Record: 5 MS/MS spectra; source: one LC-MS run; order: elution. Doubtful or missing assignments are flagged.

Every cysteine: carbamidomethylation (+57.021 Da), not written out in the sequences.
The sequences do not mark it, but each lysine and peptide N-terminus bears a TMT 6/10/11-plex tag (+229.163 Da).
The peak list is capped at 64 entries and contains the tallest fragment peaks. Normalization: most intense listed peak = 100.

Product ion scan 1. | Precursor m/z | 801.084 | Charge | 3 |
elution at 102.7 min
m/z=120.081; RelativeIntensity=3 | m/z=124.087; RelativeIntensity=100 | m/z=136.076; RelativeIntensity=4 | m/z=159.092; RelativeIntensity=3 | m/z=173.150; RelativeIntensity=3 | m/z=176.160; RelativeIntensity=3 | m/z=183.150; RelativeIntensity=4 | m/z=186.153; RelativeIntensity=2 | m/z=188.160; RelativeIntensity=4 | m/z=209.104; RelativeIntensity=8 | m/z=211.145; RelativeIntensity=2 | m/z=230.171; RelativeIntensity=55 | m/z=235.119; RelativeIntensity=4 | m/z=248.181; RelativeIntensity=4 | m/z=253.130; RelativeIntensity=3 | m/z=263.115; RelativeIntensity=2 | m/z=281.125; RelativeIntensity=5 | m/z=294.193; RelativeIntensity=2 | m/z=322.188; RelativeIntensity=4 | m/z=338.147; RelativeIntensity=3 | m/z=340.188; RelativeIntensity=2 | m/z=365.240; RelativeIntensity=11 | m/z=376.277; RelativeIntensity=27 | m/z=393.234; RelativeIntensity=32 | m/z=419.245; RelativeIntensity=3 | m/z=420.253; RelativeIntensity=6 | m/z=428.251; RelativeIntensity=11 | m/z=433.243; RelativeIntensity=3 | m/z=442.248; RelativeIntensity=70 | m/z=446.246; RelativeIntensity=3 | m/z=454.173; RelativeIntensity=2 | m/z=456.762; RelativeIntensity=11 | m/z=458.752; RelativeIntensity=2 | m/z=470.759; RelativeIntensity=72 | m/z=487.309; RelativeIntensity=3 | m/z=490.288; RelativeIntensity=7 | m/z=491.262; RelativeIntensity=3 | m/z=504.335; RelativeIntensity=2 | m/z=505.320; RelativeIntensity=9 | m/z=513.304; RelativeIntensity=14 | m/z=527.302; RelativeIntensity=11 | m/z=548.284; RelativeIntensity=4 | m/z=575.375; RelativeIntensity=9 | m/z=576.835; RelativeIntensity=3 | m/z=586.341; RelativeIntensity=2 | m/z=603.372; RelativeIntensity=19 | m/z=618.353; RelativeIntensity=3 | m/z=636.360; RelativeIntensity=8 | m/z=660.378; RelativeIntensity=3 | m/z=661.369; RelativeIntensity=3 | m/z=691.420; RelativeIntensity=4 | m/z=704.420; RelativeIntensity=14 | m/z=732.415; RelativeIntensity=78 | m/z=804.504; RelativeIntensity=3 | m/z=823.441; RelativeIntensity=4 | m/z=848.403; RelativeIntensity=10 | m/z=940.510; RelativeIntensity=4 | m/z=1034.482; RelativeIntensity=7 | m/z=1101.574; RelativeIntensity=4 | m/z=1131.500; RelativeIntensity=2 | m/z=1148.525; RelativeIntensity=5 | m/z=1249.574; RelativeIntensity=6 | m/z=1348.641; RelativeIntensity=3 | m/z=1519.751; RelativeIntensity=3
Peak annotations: 732.415 = b4; 230.171 = intact tag; 393.234 = b1; 376.277 = y1; 603.372 = b3; 704.420 = a4; 365.240 = a1; 848.403 = y5; 575.375 = a3; 505.320 = y2; 636.360 = y3; 1034.482 = y6; 490.288 = b2; 1249.574 = y8; 1148.525 = y7; 136.076 = imm Y; 159.092 = imm W; 618.353 = y3-H2O; 576.835 = b8 2+; 487.309 = y2-H2O; 340.188 = int. PIE; 1131.500 = y7-NH3
ID: YPIEHGIITNWD[-18.0106]DMEK
Estimated probability: 0.45
Runners-up: YPIEHGIITNWDD[-18.0106]MEK 0.45
Same sequence; the site is what is uncertain.

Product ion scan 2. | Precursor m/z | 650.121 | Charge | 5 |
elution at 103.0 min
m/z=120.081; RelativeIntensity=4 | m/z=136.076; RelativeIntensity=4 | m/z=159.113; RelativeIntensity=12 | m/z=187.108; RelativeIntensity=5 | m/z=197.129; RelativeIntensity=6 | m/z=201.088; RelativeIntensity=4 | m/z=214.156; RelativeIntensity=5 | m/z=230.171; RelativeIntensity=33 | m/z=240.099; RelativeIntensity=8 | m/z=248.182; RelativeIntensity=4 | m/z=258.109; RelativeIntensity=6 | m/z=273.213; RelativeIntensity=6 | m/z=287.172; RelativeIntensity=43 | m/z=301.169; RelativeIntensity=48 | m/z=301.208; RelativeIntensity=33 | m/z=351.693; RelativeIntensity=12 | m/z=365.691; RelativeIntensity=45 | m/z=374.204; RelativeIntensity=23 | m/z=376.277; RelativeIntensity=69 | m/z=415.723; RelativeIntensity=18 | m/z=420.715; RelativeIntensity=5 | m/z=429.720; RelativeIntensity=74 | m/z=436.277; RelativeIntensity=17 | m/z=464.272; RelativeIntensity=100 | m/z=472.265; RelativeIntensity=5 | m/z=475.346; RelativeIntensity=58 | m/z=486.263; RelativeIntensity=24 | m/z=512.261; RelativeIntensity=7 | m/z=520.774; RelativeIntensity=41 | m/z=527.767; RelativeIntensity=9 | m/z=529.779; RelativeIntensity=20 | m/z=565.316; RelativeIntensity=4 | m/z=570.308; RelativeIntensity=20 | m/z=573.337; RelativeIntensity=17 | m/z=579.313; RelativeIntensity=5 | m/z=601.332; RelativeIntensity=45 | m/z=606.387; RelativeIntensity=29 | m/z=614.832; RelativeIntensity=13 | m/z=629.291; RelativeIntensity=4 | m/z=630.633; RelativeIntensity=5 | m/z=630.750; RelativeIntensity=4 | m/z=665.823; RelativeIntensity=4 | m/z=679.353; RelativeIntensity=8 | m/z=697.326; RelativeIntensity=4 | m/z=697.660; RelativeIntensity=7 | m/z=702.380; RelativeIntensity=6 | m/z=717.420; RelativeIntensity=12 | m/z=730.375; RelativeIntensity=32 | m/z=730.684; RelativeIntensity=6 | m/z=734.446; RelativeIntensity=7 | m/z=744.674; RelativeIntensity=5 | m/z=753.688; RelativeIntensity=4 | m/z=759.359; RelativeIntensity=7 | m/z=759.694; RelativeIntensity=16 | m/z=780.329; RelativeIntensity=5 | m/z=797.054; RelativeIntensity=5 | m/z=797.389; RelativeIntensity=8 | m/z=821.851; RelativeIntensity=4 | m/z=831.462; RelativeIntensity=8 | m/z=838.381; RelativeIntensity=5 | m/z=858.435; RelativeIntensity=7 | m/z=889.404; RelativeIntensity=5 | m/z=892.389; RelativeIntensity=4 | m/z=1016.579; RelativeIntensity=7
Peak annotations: 464.272 = b2; 429.720 = b5 2+; 376.277 = y1; 475.346 = y2; 301.169 = b3 2+; 601.332 = b3; 365.691 = b4 2+; 520.774 = b7-H2O 2+; 301.208 = b1; 230.171 = intact tag; 730.375 = b4; 606.387 = y3; 486.263 = b6 2+; 529.779 = b7 2+; 570.308 = b8-H2O 2+; 436.277 = a2; 573.337 = a3; 614.832 = b9 2+; 159.113 = int. SV-CO; 717.420 = y4-NH3; 240.099 = int. EQ-H2O; 679.353 = b10 2+; 831.462 = y5-NH3; 858.435 = b5; 1016.579 = y7; 734.446 = y4; 702.380 = a4; 273.213 = a1; 258.109 = int. EQ; 838.381 = y12 2+; 579.313 = b8 2+; 187.108 = int. SV; 420.715 = b5-H2O 2+; 201.088 = int. AE; 136.076 = imm Y; 120.081 = imm F; 665.823 = y9 2+
ID: AYHEQLSVAEITNACFEPANQMVK plus a calcium ion in place of two protons (+37.947 Da), site not determined
Estimated probability: 0.90

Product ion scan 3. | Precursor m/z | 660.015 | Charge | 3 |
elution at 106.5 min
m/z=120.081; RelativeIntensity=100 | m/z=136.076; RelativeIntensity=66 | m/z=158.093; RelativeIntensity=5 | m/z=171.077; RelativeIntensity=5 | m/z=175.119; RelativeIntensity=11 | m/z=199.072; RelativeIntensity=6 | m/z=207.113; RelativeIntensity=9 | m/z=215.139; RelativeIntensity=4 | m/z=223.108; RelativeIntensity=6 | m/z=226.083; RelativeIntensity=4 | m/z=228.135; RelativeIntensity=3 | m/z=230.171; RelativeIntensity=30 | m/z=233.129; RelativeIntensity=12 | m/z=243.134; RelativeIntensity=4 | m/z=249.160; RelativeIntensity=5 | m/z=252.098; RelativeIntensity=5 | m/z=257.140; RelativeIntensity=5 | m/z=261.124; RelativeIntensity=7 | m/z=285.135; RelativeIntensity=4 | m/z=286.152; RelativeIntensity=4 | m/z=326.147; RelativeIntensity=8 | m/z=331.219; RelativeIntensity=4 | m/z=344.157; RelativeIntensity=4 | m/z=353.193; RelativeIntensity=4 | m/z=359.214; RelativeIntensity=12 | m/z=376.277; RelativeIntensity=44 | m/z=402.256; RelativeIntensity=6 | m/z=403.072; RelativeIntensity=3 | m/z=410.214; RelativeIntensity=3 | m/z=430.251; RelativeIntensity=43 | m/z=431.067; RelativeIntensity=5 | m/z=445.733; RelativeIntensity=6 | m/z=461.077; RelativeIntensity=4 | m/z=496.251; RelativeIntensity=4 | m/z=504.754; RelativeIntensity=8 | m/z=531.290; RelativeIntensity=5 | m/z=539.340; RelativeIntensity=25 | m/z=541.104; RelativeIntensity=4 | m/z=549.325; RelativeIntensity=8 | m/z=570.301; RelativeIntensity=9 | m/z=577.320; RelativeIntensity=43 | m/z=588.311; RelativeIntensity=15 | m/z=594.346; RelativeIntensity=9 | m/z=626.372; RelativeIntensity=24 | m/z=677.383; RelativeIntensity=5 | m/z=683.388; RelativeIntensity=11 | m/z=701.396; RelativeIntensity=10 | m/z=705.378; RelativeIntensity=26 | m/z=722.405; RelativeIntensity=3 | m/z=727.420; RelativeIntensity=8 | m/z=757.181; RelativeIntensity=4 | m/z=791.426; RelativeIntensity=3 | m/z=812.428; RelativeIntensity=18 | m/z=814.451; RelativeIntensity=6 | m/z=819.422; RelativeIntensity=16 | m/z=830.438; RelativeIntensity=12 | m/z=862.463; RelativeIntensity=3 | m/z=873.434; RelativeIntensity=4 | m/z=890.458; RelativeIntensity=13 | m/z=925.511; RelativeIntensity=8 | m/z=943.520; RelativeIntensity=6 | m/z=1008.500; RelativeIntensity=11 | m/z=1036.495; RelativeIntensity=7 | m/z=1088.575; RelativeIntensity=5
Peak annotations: no assignments
ID: unknown

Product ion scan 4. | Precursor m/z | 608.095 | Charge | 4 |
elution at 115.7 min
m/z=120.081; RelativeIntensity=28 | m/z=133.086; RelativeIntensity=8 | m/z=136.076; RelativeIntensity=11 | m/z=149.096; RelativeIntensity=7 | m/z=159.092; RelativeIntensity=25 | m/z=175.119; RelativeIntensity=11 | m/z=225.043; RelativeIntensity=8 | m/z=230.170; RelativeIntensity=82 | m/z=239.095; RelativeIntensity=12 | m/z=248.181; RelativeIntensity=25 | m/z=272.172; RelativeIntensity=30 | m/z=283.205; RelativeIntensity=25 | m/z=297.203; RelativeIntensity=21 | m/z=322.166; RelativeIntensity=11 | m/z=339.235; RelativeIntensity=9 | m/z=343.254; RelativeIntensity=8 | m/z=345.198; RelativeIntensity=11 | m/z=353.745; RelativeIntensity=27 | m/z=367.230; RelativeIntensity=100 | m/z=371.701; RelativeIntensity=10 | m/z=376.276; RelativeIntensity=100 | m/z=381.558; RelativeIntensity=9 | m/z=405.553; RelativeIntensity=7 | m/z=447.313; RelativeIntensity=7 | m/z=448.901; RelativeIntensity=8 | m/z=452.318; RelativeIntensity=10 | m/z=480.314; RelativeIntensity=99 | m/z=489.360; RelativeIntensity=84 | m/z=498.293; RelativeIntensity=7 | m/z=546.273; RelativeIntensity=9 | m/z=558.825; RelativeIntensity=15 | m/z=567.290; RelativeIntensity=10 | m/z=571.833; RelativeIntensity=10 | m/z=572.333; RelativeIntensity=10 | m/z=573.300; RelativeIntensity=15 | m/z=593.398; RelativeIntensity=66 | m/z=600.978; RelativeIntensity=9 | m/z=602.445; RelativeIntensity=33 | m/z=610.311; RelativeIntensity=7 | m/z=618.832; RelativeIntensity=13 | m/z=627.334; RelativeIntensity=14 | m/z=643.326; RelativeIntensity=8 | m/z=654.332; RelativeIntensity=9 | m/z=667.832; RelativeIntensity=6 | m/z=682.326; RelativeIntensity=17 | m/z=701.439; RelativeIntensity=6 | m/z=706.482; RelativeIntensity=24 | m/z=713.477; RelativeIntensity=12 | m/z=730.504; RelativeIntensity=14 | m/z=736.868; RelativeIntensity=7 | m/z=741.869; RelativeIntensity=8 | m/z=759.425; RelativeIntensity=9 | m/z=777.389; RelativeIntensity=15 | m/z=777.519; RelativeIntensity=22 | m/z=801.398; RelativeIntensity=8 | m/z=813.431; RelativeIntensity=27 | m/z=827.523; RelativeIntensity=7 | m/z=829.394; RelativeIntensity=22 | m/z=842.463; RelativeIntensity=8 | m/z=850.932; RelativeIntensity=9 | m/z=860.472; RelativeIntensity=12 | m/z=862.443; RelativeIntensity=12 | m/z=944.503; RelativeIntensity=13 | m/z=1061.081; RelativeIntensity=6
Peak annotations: 367.230 = b1; 376.276 = y1; 480.314 = b2; 489.360 = y2; 230.170 = intact tag; 593.398 = b3; 602.445 = y3; 353.745 = b4 2+; 706.482 = b4; 777.519 = b5; 297.203 = b3 2+; 777.389 = y11 2+; 627.334 = y8 2+; 730.504 = y4; 862.443 = y13 2+; 713.477 = y4-NH3; 452.318 = a2; 339.235 = a1; 741.869 = y10 2+; 827.523 = y5-NH3; 736.868 = b11 2+
ID: HILLAVANDEELNQLLK + a calcium ion in place of two protons (+37.947 Da) (site open)
Estimated probability: 0.90

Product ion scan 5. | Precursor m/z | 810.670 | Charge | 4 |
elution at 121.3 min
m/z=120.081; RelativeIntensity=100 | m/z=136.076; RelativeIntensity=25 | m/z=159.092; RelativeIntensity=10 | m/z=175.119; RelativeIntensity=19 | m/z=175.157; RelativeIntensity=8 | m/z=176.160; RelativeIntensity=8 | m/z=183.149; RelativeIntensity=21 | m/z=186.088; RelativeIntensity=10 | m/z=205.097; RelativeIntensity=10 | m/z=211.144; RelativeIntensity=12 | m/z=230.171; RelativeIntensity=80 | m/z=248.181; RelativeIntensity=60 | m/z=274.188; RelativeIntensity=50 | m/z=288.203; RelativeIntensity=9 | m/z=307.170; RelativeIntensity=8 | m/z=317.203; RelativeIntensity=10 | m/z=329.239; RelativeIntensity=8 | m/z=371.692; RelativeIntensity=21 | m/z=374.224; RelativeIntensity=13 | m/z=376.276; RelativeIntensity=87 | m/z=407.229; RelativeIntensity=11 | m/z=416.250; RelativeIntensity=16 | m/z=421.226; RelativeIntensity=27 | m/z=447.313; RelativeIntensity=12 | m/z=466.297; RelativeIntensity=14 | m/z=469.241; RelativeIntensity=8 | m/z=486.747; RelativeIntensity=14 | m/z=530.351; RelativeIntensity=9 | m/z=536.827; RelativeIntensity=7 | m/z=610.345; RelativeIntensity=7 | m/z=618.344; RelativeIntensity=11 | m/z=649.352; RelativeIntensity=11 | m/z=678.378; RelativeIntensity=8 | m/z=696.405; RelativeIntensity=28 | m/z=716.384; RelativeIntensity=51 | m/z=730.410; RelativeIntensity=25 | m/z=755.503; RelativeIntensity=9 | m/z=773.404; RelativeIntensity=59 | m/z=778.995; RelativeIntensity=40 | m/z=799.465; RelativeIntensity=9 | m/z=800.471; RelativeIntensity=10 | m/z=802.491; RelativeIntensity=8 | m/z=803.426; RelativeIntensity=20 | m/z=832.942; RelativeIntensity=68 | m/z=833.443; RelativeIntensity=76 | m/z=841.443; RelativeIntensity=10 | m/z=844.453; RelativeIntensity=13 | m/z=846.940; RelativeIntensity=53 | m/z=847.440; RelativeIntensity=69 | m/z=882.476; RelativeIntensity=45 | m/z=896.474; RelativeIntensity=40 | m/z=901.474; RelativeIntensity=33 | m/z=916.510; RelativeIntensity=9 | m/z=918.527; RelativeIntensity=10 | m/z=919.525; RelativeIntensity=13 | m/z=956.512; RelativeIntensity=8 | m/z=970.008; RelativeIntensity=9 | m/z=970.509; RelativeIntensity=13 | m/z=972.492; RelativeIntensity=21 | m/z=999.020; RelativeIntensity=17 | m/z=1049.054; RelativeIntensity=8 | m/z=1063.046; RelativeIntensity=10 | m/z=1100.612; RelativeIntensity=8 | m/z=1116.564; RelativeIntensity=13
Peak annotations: 120.081 = imm F; 376.276 = y1; 230.171 = intact tag; 847.440 = b13 2+ iso1; 773.404 = b12 2+; 846.940 = b13 2+; 716.384 = b11 2+; 896.474 = b14 2+; 901.474 = y6; 730.410 = y4; 803.426 = b6; 374.224 = b2; 1116.564 = y9; 970.509 = b15 2+ iso1; 844.453 = y5; 447.313 = y2; 618.344 = b4; 186.088 = int. GAG; 159.092 = imm W; 317.203 = b1; 916.510 = b7; 970.008 = b15 2+; 610.345 = b9 2+
ID: SGPFGQIFRPDNFVFGQSGAGNN[-17.0265]WAK
Estimated probability: 0.55
Runners-up: SGPFGQIFRPDNFVFGQSGAGN[-17.0265]NWAK 0.15
Same sequence; the site is what is uncertain.

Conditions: The sample was sourced from Mus musculus. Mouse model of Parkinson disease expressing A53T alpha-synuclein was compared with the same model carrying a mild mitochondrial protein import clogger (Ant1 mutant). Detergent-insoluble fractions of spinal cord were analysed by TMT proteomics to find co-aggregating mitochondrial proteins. Protein cleavage by trypsin. MS/MS acquired on Orbitrap Fusion Lumos.